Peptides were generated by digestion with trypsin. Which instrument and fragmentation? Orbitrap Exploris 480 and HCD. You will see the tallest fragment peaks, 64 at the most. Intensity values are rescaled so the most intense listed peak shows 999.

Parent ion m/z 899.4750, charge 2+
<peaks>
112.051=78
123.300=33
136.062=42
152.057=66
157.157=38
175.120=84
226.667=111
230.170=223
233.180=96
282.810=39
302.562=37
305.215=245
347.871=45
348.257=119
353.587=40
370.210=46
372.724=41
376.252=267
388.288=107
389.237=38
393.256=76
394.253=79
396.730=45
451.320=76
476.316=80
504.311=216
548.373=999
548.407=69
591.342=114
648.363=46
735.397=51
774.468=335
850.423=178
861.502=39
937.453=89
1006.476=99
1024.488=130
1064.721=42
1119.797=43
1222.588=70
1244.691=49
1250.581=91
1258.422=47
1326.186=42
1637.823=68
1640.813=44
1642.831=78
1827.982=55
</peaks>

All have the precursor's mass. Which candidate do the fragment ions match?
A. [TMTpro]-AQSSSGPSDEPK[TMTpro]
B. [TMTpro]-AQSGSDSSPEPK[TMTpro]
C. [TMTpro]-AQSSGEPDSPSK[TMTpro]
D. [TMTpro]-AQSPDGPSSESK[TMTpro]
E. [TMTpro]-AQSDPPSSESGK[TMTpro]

B, that is, [TMTpro]-AQSGSDSSPEPK[TMTpro]. For the b and y ions, the match counts are 6 for A, 13 for B, 5 for C, 4 for D and 4 for E.

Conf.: confident
Fragment assignments: y2 = 548.373 | y4 = 774.468 | b1 = 376.252 | tag ion = 305.215 | b2 = 504.311 | b6 = 850.423 | b8 = 1024.488 | a1 = 348.257 | b3 = 591.342 | b8-H2O = 1006.476 | b10 = 1250.581 | b7 = 937.453 | a2 = 476.316 | y1 = 451.320 | a10 = 1222.588 | b5 = 735.397 | b4 = 648.363 | y5 = 861.502